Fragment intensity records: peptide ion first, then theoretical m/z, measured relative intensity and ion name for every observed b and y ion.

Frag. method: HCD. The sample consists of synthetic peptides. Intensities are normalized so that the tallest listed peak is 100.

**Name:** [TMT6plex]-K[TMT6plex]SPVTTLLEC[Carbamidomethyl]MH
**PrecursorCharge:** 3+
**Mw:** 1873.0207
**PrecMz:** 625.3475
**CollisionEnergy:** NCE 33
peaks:
[156.077, 100] y1
[287.117, 12] y2
[294.218, 3] b1++
[337.734, 5] b2++
[435.794, 9] b4++
[447.148, 7] y3
[486.318, 7] b5++
[536.842, 27] b6++
[576.190, 3] y4
[587.428, 1] b1
[593.384, 49] b7++
[649.926, 41] b8++
[674.460, 1] b2
[689.275, 2] y5
[714.447, 46] b9++
[794.463, 20] b10++
[802.359, 1] y6
[859.983, 6] b11++
[870.581, 1] b4
[971.629, 1] b5
[1004.454, 1] y8
[1185.761, 2] b7
[1427.887, 2] b9

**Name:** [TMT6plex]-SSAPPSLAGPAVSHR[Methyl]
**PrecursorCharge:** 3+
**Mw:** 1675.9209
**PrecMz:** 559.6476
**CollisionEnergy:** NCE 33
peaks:
[189.135, 13] y1
[326.194, 4] y2
[340.696, 59] y6++
[369.206, 38] y7++
[404.234, 4] b2
[404.725, 11] y8++
[413.226, 25] y3
[461.267, 4] y9++
[475.271, 100] b3
[512.294, 23] y4
[572.324, 9] b4
[583.331, 20] y5
[601.836, 7] y12++
[680.384, 56] y6
[737.405, 84] y7
[756.409, 58] b6
[808.442, 47] y8
[869.493, 16] b7
[921.526, 6] y9
[940.530, 17] b8
[997.552, 18] b9
[1008.559, 7] y10
[1105.611, 4] y11

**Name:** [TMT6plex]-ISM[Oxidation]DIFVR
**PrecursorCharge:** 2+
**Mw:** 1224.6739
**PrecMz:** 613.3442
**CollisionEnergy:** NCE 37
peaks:
[175.119, 83] y1
[274.187, 5] y2
[343.254, 29] b1
[421.256, 5] y3
[430.286, 9] b2
[534.340, 100] y4
[577.322, 2] b3
[649.367, 11] y5
[692.349, 26] b4
[805.433, 11] b5
[883.434, 2] y7
[952.501, 6] b6
[1051.570, 3] b7

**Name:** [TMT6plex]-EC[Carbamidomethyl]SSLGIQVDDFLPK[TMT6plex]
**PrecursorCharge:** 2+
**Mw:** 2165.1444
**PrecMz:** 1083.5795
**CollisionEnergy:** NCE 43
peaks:
[359.213, 23] b1
[376.276, 23] y1
[473.328, 100] y2
[519.243, 15] b2
[586.413, 5] y3
[606.275, 16] b3
[693.307, 32] b4
[733.481, 3] y4
[806.392, 15] b5
[848.508, 2] y5
[863.413, 40] b6
[976.497, 12] b7
[1104.556, 6] b8
[1203.624, 1] b9
[1318.651, 1] b10
[1433.678, 3] b11

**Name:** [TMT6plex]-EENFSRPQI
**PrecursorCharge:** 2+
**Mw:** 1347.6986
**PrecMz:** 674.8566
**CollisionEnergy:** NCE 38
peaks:
[260.160, 15] y2
[357.213, 95] y3
[359.213, 60] b1
[488.255, 45] b2
[496.754, 100] b6++
[513.314, 5] y4
[545.280, 10] b7++
[600.346, 15] y5
[602.298, 65] b3
[609.309, 30] b8++
[747.415, 15] y6
[749.367, 45] b4
[836.399, 30] b5
[861.458, 25] y7
[990.500, 35] y8
[992.500, 5] b6

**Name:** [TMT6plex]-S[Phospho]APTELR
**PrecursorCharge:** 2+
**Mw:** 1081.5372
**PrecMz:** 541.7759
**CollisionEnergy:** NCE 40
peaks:
[175.119, 59] y1
[288.203, 100] y2
[308.177, 3] y5++
[397.169, 14] b1
[417.246, 2] y3
[468.206, 5] b2
[518.293, 2] y4
[615.346, 12] y5
[686.383, 9] y6
[795.349, 5] b5

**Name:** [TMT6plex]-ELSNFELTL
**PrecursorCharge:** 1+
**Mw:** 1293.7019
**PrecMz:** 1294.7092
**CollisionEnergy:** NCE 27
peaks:
[359.213, 16] b1
[472.297, 24] b2
[559.329, 18] b3
[673.372, 28] b4
[820.440, 42] b5
[936.504, 3] y8
[949.483, 92] b6
[1062.567, 100] b7
[1163.615, 67] b8

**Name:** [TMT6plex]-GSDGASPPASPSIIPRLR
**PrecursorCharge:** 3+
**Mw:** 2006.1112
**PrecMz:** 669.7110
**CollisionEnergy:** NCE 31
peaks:
[175.119, 15] y1
[271.182, 9] y4++
[287.192, 2] b1
[288.203, 2] y2
[327.724, 4] y5++
[374.224, 2] b2
[384.266, 3] y6++
[476.309, 47] y8++
[489.251, 31] b3
[519.825, 19] y9++
[541.357, 18] y4
[546.272, 5] b4
[603.870, 7] y11++
[617.309, 24] b5
[652.396, 47] y12++
[695.912, 10] y13++
[704.341, 100] b6
[731.430, 1] y14++
[759.941, 46] y15++
[767.525, 5] y6
[801.394, 2] b7
[817.455, 3] y16++
[854.557, 7] y7
[860.465, 8] b16++
[860.971, 9] y17++
[917.007, 14] b17++
[951.610, 37] y8
[969.484, 14] b9
[1056.516, 23] b10
[1109.679, 7] y10
[1206.732, 17] y11
[1240.601, 2] b12
[1303.784, 2] y12
[1353.685, 2] b13
[1466.769, 2] b14

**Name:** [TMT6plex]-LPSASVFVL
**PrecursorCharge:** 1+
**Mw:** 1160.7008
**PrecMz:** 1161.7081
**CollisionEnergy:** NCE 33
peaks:
[231.170, 1] y2
[343.254, 100] b1
[440.307, 5] b2
[527.339, 14] b3
[598.376, 25] b4
[685.408, 52] b5
[784.477, 45] b6
[819.461, 12] y8
[931.545, 48] b7
[1030.613, 25] b8

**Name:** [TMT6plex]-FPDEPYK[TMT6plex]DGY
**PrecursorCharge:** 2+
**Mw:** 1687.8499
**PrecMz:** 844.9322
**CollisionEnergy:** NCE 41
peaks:
[377.239, 100] b1
[474.291, 4] b2
[589.318, 82] b3
[711.387, 36] y4
[718.361, 23] b4
[725.885, 6] b8++
[815.414, 5] b5
[874.451, 13] y5
[971.504, 61] y6
[978.477, 8] b6
[1100.546, 17] y7
[1215.573, 7] y8
[1312.626, 22] y9

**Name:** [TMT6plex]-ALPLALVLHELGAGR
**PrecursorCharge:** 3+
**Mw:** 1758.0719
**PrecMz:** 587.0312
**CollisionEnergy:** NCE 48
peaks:
[175.119, 11] y1
[232.140, 3] y2
[301.207, 42] b1
[303.178, 2] y3
[360.199, 13] y4
[370.196, 7] y7++
[414.291, 100] b2
[473.283, 30] y5
[511.344, 9] b3
[602.326, 25] y6
[624.428, 54] b4
[695.465, 70] b5
[739.385, 17] y7
[808.549, 20] b6
[852.469, 11] y8
[907.618, 4] b7
[951.537, 4] y9
[1064.621, 1] y10

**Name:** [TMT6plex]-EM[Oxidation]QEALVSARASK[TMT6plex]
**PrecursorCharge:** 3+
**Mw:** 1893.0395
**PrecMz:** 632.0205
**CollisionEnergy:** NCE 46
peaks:
[345.727, 8] y4++
[359.213, 100] b1
[376.276, 54] y1
[381.245, 21] y5++
[424.761, 12] y6++
[463.308, 74] y2
[474.295, 10] y7++
[506.248, 14] b2
[530.837, 10] y8++
[534.345, 100] y3
[566.356, 42] y9++
[630.877, 17] y10++
[634.307, 13] b3
[690.446, 5] y4
[694.907, 27] y11++
[763.349, 19] b4
[834.386, 25] b5
[848.515, 20] y6
[1060.668, 12] y8
[1131.705, 15] y9
[1260.747, 10] y10
[1360.709, 2] b10
[1388.806, 4] y11

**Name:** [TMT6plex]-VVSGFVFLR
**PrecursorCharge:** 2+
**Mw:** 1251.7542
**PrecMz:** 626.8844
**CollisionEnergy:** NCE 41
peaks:
[175.119, 86] y1
[288.203, 10] y2
[329.239, 54] b1
[428.307, 22] b2
[435.271, 8] y3
[515.339, 13] b3
[534.340, 5] y4
[572.361, 52] b4
[681.408, 4] y5
[719.429, 100] b5
[738.430, 9] y6
[818.497, 55] b6
[825.462, 23] y7
[924.530, 40] y8
[965.566, 16] b7